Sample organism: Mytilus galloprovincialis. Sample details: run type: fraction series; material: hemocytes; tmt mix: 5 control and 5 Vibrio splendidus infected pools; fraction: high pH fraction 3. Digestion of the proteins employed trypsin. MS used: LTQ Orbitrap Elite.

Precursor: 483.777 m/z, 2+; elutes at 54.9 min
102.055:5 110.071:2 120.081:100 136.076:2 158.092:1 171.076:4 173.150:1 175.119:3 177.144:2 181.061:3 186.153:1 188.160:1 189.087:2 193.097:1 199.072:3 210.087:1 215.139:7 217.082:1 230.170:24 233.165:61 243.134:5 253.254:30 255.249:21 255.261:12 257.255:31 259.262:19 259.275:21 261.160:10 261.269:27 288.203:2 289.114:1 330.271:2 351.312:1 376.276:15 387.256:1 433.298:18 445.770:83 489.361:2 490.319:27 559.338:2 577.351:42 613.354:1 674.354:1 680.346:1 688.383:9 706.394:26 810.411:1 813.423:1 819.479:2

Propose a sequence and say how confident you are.
FLESGGK(+229.16)
How sure: high
Lower-ranked matches: -

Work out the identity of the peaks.
* 120.081 = imm(F)
* 233.165 = a(2)
* 577.351 = y(4)
* 490.319 = y(3)
* 706.394 = y(5)
* 230.170 = whole tag
* 433.298 = y(2)
* 376.276 = y(1)
* 261.160 = b(2)
* 688.383 = y(5)-H2O
* 215.139 = internal LE-CO
* 102.055 = imm(E)
* 243.134 = internal LE
* 199.072 = internal ES-H2O
* 189.087 = internal ES-CO
* 819.479 = y(6)
* 559.338 = y(4)-H2O
* 217.082 = internal ES

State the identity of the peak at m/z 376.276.
m/z 376.276 corresponds to y(1), i.e. the last residue (K), charge 1+.